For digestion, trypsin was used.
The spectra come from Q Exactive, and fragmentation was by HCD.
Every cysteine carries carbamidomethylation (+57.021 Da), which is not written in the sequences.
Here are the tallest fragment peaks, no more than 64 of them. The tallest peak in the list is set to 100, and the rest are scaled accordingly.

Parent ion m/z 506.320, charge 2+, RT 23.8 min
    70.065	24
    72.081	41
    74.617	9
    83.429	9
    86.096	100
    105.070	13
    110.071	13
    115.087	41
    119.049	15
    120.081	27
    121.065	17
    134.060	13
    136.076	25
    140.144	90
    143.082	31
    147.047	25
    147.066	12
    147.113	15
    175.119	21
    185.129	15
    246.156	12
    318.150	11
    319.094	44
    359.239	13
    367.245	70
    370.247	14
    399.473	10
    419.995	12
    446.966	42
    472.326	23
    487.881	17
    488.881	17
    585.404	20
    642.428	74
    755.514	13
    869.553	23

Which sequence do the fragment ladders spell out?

The precursor ion (m/z 506.320, charge 2+) has a neutral mass of 1010.625 Da.

y ions: C-terminus first, starting mass water plus a proton (19.018):
y1 175.119: +156.101 = R
y2 246.156: +71.037 = A
y3 359.239: +113.083 = L/I
y4 472.326: +113.087 = L/I
y5 585.404: +113.078 = L/I
y6 642.428: +57.024 = G
y7 755.514: +113.086 = L/I
y? 869.553: +114.039 = perhaps N, or G + G
Last y ion to MH+: 142.08 = perhaps A + A

That gives {142.08}{114.039}LGLLLAR; these steps do not settle the rest. I and L are not distinguished.

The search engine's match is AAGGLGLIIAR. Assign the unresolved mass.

142.08: AA, 142.074 by calculation
114.039: GG, 114.043 by calculation
Its calculated mass is 1010.624 Da, and the precursor gives 1010.625.

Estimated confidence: 0.99
Fragment annotation:
- 86.096: imm(L/I)
- 642.428: y6
- 115.087: a2
- 143.082: b2
- 472.326: y4
- 869.553: y9
- 175.119: y1
- 585.404: y5
- 359.239: y3
- 755.514: y7
- 246.156: y2